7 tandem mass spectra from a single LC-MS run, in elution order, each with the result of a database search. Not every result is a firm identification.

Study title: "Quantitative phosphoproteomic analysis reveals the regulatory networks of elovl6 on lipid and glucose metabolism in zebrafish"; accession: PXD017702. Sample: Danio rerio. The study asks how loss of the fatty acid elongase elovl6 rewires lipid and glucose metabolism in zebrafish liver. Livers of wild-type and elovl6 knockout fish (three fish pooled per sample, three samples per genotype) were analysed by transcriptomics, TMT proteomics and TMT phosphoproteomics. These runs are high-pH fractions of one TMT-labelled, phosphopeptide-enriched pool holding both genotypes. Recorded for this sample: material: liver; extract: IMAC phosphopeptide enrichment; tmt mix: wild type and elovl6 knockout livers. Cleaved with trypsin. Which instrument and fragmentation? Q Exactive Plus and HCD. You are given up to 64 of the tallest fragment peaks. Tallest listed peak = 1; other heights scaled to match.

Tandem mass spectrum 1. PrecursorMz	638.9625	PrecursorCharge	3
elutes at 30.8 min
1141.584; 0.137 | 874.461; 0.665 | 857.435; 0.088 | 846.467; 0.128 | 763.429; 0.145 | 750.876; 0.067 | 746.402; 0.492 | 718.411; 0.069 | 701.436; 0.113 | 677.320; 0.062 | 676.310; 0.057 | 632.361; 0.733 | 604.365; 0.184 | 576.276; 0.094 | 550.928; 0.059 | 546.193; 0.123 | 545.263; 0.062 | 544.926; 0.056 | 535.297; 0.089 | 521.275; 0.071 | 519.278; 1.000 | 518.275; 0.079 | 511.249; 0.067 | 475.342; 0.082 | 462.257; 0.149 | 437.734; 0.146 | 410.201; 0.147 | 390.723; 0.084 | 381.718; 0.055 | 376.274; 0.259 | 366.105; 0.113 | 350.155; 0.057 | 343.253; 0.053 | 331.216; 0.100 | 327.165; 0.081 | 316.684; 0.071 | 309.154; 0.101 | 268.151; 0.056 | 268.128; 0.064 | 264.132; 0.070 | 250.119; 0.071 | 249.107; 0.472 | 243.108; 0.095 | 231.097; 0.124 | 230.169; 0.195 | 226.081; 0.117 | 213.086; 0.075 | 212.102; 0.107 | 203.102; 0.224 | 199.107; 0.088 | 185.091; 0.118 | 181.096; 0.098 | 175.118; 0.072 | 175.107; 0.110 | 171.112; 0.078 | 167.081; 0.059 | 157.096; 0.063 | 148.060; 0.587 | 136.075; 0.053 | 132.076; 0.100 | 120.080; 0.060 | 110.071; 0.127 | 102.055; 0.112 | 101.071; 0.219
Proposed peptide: [TMT6plex]-TMGLNQPST[Phospho]PTQTTE, weak, 50% or [TMT6plex]-TMGLNQPS[Phospho]TPTQTTE, weak, 45%
These differ only in where the modification sits.
Source protein: Dual specificity mitogen-activated protein kinase kinase 2 (map2k2b, A9JRF0) | Location: 381-395 | Precursor neutral mass: 1913.866 Da
Fragment assignments (first sequence):
immonium Q	101.071
immonium E	102.055
y1+	148.060
internal PS-CO	157.096
internal PS-H2O	167.081
internal GL	171.112
internal TT-CO	175.107
internal PT-H2O	181.096
internal PS	185.091
internal PT	199.107
internal TT	203.102
intact tag	230.169
y2-H2O+	231.097
internal NQ	243.108
y2+	249.107
internal PTQ-H2O	309.154
internal PTQ	327.165
b1+	331.216
y3+	350.155
internal PST[Phospho]	366.105
b2+	462.257
b3+	519.278
a4+	604.365
b4+	632.361
y6+	676.310
a5+	718.411
b5+	746.402
a6+	846.467
b6-NH3+	857.435
b6+	874.461
b9-H3PO4+	1141.584

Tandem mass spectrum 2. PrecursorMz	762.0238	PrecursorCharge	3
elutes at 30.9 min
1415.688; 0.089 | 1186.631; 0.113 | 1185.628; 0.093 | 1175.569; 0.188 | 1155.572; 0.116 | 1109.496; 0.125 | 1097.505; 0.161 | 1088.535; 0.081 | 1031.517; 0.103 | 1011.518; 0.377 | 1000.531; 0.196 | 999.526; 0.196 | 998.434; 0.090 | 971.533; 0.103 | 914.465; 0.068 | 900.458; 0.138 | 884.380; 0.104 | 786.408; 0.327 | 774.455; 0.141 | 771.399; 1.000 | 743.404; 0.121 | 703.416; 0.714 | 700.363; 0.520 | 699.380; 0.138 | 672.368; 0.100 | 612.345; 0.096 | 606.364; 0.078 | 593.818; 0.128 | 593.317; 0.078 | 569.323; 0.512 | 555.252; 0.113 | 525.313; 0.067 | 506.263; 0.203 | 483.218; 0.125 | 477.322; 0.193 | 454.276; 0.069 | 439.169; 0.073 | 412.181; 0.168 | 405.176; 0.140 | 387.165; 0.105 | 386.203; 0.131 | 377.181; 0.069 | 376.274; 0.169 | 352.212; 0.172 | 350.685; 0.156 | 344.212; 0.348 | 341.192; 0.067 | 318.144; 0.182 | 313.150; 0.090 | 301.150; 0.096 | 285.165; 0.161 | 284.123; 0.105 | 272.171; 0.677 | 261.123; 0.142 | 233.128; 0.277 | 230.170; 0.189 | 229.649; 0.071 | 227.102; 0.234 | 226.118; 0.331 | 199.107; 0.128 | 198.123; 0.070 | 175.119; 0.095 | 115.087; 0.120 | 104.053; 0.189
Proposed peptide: [TMT6plex]-NPQMAPYGSPQSSSALS[Phospho]PR, very strong, 99%
Source protein: AT-rich interactive domain-containing protein 1A isoform X1 (arid1aa, A0A8M9PDQ2) | Location: 720-738 | Precursor neutral mass: 2283.050 Da | Order not shown by the fragments: P2-Q3, P6-Y7, P10-Q11, S12-L16
Fragment assignments:
immonium M	104.053
y1+	175.119
internal PQ-CO	198.123
internal PQ	226.118
intact tag	230.170
internal PY-CO	233.128
internal PY	261.123
y2+	272.171
internal SPQ	313.150
internal PYG	318.144
y3-H3PO4+	341.192
b1+	344.212
internal PYGS	405.176
y3+	439.169
y4-H3PO4+	454.276
y10-H3PO4++	506.263
y5-H3PO4+	525.313
y10++	555.252
b3+	569.323
y6-H3PO4+	612.345
a4+	672.368
y7-H3PO4+	699.380
b4+	700.363
a5+	743.404
b5+	771.399
y8-H3PO4+	786.408
y8+	884.380
y9-H3PO4+	914.465
y10-H3PO4+	1011.518
b7+	1031.517
b8+	1088.535
y10+	1109.496
y12-H3PO4+	1155.572
b9+	1175.569
y14-H3PO4+	1415.688

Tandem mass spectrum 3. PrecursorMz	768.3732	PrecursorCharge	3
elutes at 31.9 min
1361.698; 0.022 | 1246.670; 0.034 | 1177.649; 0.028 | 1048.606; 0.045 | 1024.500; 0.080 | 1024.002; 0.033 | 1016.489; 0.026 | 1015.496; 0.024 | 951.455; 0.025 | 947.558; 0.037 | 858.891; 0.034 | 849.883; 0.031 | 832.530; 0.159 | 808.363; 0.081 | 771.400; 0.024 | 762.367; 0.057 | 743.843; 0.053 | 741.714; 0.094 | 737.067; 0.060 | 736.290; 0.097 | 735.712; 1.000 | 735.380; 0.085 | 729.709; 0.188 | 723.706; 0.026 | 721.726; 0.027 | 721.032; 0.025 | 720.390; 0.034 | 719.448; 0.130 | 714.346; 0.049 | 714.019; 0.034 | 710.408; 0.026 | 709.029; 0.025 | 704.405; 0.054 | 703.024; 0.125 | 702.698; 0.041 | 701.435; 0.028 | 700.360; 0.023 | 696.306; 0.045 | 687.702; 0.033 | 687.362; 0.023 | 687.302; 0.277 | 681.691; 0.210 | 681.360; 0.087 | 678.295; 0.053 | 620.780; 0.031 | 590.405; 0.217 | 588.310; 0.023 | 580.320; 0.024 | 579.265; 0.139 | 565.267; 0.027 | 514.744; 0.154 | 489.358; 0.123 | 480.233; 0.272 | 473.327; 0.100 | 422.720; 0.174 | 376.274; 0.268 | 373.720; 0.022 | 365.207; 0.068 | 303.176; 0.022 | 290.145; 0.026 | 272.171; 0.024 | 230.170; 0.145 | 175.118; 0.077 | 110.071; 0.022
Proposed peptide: [TMT6plex]-VERDDDS[Phospho]ETDLETIK[TMT6plex], very strong, 99%
Source protein: Zinc finger and BTB domain-containing protein 1 isoform X1 (zbtb1, A0AC58I2N7) | Location: 329-343 | Precursor neutral mass: 2302.098 Da | Order not shown by the fragments: V1-D4
Fragment assignments:
intact tag	230.170
b4++	365.207
y1+	376.274
b5++	422.720
b6++	480.233
y2+	489.358
b7-H3PO4++	514.744
b8-H3PO4++	579.265
y8-H2O++	580.320
y3+	590.405
b10-H3PO4++	687.302
y4-H2O+	701.435
y4+	719.448
precursor-H3PO4+++	735.712
b10++	736.290
b11-H3PO4++	743.843
precursor-H2O+++	762.367
b12-H3PO4++	808.363
y5+	832.530
b13-H3PO4++	858.891
y6+	947.558
y7+	1048.606
y8+	1177.649
y9-H3PO4+	1246.670
y10-H3PO4+	1361.698

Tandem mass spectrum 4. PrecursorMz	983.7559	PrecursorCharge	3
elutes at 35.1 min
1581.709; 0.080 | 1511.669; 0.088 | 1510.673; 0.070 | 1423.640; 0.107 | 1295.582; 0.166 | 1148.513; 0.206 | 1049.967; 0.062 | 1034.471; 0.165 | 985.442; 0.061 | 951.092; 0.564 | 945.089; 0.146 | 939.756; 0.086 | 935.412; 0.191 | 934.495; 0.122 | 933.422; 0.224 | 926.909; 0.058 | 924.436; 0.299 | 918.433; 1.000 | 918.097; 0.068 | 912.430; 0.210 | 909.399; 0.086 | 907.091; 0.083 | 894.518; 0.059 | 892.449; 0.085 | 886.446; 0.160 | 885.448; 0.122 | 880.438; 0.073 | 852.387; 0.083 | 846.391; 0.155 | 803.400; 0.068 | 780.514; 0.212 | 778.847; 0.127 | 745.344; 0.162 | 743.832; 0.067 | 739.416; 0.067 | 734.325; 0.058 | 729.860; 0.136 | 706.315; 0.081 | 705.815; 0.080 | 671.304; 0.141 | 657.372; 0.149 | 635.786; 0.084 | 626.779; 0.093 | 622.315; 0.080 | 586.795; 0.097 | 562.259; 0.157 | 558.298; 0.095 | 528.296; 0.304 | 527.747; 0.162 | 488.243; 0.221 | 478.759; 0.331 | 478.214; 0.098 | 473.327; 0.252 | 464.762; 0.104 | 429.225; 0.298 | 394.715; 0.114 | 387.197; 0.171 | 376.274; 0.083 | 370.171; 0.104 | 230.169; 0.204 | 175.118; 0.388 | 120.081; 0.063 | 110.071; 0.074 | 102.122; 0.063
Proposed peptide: [TMT6plex]-FGS[Phospho]RES[Phospho]VSEASGAFNTSTGAETPDR, very strong, 98%
Source protein: Solute carrier family 12 member 6 isoform X1 (slc12a6, A0AC58G2H4) | Location: 46-70 | Precursor neutral mass: 2948.246 Da | Order not shown by the fragments: F1-E9, G12-A13, G19-E21, P23-D24
Fragment assignments:
immonium F	120.081
y1+	175.118
intact tag	230.169
y3-NH3+	370.171
y3+	387.197
b5-H3PO4++	394.715
b6-H3PO4++	478.214
y4+	488.243
b7-H3PO4++	527.747
b9-H3PO4++	635.786
y7+	745.344
b13-H3PO4++	778.847
y8+	846.391
b14-H3PO4++	852.387
b15-H3PO4++	909.399
y9+	933.422
precursor-H3PO4+++	951.092
y10+	1034.471
y11+	1148.513
y12+	1295.582
y14+	1423.640
y15+	1510.673
y15+ M+1	1511.669
y16+	1581.709

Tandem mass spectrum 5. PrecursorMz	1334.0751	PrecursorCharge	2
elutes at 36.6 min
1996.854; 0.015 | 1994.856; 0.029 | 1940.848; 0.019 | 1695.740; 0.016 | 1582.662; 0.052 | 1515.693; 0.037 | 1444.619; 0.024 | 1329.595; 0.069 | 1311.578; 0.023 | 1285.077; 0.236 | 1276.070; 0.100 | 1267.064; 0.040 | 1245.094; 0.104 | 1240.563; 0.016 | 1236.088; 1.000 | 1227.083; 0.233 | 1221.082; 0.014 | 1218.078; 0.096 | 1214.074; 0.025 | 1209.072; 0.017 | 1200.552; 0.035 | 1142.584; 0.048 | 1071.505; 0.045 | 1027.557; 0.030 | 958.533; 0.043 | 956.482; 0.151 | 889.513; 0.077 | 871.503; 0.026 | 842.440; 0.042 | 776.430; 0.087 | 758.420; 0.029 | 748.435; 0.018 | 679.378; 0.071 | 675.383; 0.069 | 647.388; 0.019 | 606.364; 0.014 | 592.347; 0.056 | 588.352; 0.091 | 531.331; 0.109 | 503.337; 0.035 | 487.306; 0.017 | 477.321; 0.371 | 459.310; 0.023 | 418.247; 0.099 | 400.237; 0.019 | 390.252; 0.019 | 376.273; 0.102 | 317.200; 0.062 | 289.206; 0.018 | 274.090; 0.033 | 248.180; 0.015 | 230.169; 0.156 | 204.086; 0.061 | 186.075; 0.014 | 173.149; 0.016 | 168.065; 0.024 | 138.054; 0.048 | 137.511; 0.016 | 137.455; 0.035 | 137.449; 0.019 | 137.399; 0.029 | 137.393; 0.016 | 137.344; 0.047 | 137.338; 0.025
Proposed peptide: [TMT6plex]-STLGSTLS[Phospho]S[Phospho]DEEDNYSDTK[TMT6plex], very strong, 99%
Precursor neutral mass: 2666.136 Da | Order not shown by the fragments: none
Fragment assignments:
intact tag	230.169
a1+	289.206
b1+	317.200
y1+	376.273
a2+	390.252
b2-H2O+	400.237
b2+	418.247
y2-H2O+	459.310
y2+	477.321
a3+	503.337
b3+	531.331
b4+	588.352
y3+	592.347
a5+	647.388
b5+	675.383
y4+	679.378
a6+	748.435
b6-H2O+	758.420
b6+	776.430
y5+	842.440
b7-H2O+	871.503
b7+	889.513
y6+	956.482
b8-H3PO4+	958.533
y7+	1071.505
y8+	1200.552
b10-H3PO4+	1240.563
precursor-H3PO4++	1285.077
y9-H2O+	1311.578
y9+	1329.595
y10+	1444.619

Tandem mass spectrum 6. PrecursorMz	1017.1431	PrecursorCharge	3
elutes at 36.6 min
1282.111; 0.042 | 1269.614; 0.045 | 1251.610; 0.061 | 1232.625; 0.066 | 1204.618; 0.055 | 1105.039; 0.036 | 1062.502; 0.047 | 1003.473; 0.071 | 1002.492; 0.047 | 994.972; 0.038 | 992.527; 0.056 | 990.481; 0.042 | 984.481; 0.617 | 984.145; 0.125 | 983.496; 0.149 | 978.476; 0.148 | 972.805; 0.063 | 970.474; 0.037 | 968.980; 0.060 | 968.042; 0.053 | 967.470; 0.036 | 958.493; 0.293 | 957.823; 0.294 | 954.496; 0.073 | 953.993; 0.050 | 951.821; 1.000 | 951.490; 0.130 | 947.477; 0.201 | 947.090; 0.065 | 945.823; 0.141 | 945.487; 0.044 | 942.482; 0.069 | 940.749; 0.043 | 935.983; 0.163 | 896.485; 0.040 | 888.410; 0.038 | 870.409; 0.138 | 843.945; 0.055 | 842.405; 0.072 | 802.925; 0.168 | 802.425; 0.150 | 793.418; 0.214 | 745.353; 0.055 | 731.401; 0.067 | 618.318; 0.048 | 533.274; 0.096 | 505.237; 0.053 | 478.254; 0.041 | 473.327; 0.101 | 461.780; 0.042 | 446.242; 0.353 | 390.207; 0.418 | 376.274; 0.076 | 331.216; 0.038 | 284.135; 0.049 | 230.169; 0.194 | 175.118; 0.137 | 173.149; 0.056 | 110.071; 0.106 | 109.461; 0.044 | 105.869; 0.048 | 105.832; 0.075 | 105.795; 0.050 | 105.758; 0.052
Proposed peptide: [TMT6plex]-TDSPNGS[Phospho]LPSTPK[TMT6plex]S[Phospho]DSELLDSQR, moderate, 70% or [TMT6plex]-TDSPNGS[Phospho]LPST[Phospho]PK[TMT6plex]SDSELLDSQR, very weak, 20%
These differ only in where the modification sits.
Source protein: phosphatidate phosphatase (lpin1a, X1WH54) | Location: 284-306 | Precursor neutral mass: 3048.407 Da
Fragment assignments (first sequence):
y1+	175.118
intact tag	230.169
b1+	331.216
y3+	390.207
b2+	446.242
y4+	505.237
b3+	533.274
y5+	618.318
y6+	731.401
y12-H3PO4++	793.418
y12++	842.405
y13-H3PO4++	843.945
b7-H3PO4+	870.409
y15-H3PO4++	935.983
y8+	947.477
b8-H3PO4+	983.496
precursor-H3PO4+++	984.481
y16-H3PO4++	992.527
y9+	1062.502

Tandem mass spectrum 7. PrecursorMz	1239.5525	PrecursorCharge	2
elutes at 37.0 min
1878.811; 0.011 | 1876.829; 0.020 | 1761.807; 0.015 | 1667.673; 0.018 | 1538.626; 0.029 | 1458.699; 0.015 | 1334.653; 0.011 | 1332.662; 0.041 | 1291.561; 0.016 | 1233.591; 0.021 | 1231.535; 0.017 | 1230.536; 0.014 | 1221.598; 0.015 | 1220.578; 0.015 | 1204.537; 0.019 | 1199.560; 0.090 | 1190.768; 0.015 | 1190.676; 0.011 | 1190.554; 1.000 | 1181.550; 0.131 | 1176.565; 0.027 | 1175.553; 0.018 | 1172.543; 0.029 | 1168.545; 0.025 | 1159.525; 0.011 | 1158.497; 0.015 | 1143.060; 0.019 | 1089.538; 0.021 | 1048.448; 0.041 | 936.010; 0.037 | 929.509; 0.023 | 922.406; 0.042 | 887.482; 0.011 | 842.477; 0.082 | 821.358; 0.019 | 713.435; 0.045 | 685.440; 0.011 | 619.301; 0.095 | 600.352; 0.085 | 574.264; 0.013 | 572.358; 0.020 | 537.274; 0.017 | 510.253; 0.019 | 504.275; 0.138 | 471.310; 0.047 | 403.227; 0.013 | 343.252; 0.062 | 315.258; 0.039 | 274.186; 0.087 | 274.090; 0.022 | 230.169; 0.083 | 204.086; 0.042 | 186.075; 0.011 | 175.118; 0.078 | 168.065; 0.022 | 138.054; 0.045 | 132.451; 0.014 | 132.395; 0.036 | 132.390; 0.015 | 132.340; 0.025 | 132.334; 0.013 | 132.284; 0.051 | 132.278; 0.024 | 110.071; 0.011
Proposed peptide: [TMT6plex]-LQELESC[Carbamidomethyl]SGVGS[Phospho]TSDDTEVR, very strong, 98%
Source protein: GTPase-activating protein and VPS9 domain-containing protein 1 (gapvd1, A0A8M3B237) | Location: 755-774 | Precursor neutral mass: 2477.090 Da | Order not shown by the fragments: G11-S12, S14-D15
Fragment assignments:
y1+	175.118
intact tag	230.169
y2+	274.186
a1+	315.258
b1+	343.252
y3+	403.227
b2+	471.310
y4+	504.275
a3+	572.358
y11-H3PO4++	574.264
b3+	600.352
y5+	619.301
a4+	685.440
b4+	713.435
y7+	821.358
b5+	842.477
y8+	922.406
b6+	929.509
y10-H3PO4+	1048.448
b7+	1089.538
b8+	1176.565
precursor-H3PO4++	1190.554
y12-H3PO4+	1204.537
precursor-H2O++	1230.536
b9+	1233.591
y13-H3PO4+	1291.561
b10+	1332.662
b12-H3PO4+	1458.699
y15-H3PO4+	1538.626
y16-H3PO4+	1667.673
b15-H3PO4+	1761.807
b16-H3PO4+	1876.829